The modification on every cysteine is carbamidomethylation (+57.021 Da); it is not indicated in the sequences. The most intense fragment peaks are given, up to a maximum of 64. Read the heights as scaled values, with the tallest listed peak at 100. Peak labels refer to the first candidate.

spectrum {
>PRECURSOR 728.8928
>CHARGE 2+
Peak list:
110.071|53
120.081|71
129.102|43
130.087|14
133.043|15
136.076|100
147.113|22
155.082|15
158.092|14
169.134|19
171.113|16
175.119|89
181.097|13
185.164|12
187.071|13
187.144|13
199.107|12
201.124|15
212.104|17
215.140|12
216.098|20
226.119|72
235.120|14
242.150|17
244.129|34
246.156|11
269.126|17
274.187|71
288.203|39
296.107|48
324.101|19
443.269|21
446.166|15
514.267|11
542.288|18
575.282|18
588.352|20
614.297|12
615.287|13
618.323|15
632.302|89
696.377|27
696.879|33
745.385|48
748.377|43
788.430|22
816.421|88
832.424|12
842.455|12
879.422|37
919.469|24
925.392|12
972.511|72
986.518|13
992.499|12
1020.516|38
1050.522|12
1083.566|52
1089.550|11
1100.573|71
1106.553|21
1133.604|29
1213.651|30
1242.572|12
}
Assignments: 175.119 -> y1 +R, 274.187 -> y2 +V, 575.282 -> y5 +GED, 632.302 -> y6 +G, 745.385 -> y7 +L, 816.421 -> y8 +A, 972.511 -> y9 +K[Formyl], 1100.573 -> y10 +Q, 1213.651 -> y11 +I, 244.129 -> b3 +GSV, 158.092 -> y1-17, 226.119 -> b3-18, 242.150 -> internal ALG
Likeliest peptide: GSVIQK[Formyl]ALGGEDVR (prob. 90%)
PTMs: formylation on K6 | Calculated mass: 1455.7682 Da | Backbone bonds with an ion: 9 of 13 | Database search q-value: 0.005 | Species: Bos taurus | Observed mass: 1455.771 Da | Residues the ladder does not order: G1-V3, G10-D12

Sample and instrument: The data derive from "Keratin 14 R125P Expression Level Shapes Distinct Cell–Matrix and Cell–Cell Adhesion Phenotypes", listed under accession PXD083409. The biological source of the sample is Homo sapiens. Sample details: material: integrin adhesion complexes from keratinocytes; time: 72 h culture; extract: DTBP-crosslinked integrin adhesion complex isolation, in-gel trypsin digestion. Proteins were subjected to digestion with trypsin. Spectra from Q Exactive HF.